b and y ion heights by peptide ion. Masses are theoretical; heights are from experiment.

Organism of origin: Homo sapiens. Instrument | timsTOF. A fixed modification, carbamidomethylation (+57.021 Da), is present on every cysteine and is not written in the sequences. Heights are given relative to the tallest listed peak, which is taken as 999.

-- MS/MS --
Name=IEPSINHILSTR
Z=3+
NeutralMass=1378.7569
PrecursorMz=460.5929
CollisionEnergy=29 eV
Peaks
- [276.167,528] <y2>
- [363.199,578] <y3>
- [420.738,999] <y7(2+)>
- [476.283,714] <y4>
- [477.280,828] <y8(2+)>
- [520.796,507] <y9(2+)>
- [569.322,507] <y10(2+)>
- [589.367,243] <y5>
- [726.426,592] <y6>
- [840.469,428] <y7>
- [953.553,407] <y8>
- [1040.585,221] <y9>

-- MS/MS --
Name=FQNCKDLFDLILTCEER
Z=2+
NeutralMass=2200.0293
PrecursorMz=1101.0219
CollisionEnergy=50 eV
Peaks
- [593.235,709] <y4>
- [694.282,927] <y5>
- [793.330,796] <b6>
- [807.367,333] <y6>
- [920.451,565] <y7>
- [1033.535,999] <y8>
- [1148.562,680] <y9>
- [1295.630,130] <y10>

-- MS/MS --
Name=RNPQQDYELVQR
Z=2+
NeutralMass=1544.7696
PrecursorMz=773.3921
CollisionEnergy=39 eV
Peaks
- [271.151,318] <b2>
- [496.263,261] <b4>
- [515.330,411] <y4>
- [739.348,999] <b6>
- [807.436,719] <y6>
- [922.463,411] <y7>
- [1031.454,177] <b8>
- [1144.538,84] <b9>
- [1243.607,700] <b10>
- [1275.633,233] <y10>

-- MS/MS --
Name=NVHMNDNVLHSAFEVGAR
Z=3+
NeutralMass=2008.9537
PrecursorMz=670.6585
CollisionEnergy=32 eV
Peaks
- [351.178,422] <b3>
- [402.246,565] <y4>
- [413.169,434] <b7(2+)>
- [482.218,583] <b4>
- [487.246,999] <y9(2+)>
- [519.245,391] <b9(2+)>
- [531.289,602] <y5>
- [543.788,335] <y10(2+)>
- [587.775,701] <b10(2+)>
- [650.344,577] <y12(2+)>
- [666.809,490] <b12(2+)>
- [678.357,534] <y6>
- [711.288,385] <b6>
- [740.344,366] <b13(2+)>
- [749.394,397] <y7>
- [764.879,627] <y14(2+)>
- [804.865,645] <b14(2+)>
- [825.331,93] <b7>
- [830.399,552] <y15(2+)>
- [836.426,502] <y8>
- [882.910,552] <b16(2+)>
- [898.928,546] <y16(2+)>
- [924.399,217] <b8>
- [973.485,974] <y9>
- [1037.483,273] <b9>
- [1086.569,285] <y10>
- [1185.637,292] <y11>
- [1299.680,124] <y12>
- [1332.611,124] <b12>

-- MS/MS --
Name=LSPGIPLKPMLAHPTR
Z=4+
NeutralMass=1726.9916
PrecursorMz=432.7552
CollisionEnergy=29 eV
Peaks
- [373.219,335] <y3>
- [413.224,534] <y7(2+)>
- [461.750,999] <y8(2+)>
- [510.278,471] <y4>
- [581.315,455] <y5>
- [582.340,486] <y10(2+)>
- [630.866,513] <y11(2+)>
- [678.397,570] <b13(2+)>
- [694.399,204] <y6>
- [825.440,256] <y7>
- [922.493,413] <y8>
- [1163.672,298] <y10>

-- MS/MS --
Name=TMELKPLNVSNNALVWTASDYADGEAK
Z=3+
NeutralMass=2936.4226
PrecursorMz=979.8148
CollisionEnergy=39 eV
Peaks
- [362.138,426] <b3>
- [475.222,646] <b4>
- [519.241,455] <y5>
- [590.278,455] <y6>
- [671.345,624] <b12(2+)>
- [706.820,558] <y13(2+)>
- [706.864,800] <b13(2+)>
- [753.341,676] <y7>
- [763.406,404] <b14(2+)>
- [812.940,624] <b15(2+)>
- [813.454,999] <b7>
- [868.368,147] <y8>
- [905.980,441] <b16(2+)>
- [912.924,639] <y17(2+)>
- [955.400,206] <y9>
- [956.440,154] <y18(2+)>
- [956.503,551] <b17(2+)>
- [992.022,448] <b18(2+)>
- [1026.438,455] <y10>
- [1026.565,316] <b9>
- [1113.597,771] <b10>
- [1127.485,558] <y11>
- [1232.111,433] <y23(2+)>
- [1313.564,536] <y12>

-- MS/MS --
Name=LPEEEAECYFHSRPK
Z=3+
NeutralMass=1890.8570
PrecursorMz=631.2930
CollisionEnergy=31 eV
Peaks
- [386.217,671] <y6(2+)>
- [400.267,607] <y3>
- [487.299,431] <y4>
- [547.764,887] <y8(2+)>
- [624.358,783] <y5>
- [647.803,456] <y10(2+)>
- [669.309,599] <b6>
- [712.325,536] <y11(2+)>
- [771.426,72] <y6>
- [776.846,999] <y12(2+)>
- [798.352,647] <b7>
- [841.367,759] <y13(2+)>
- [889.894,392] <y14(2+)>
- [934.489,392] <y7>
- [1294.600,448] <y10>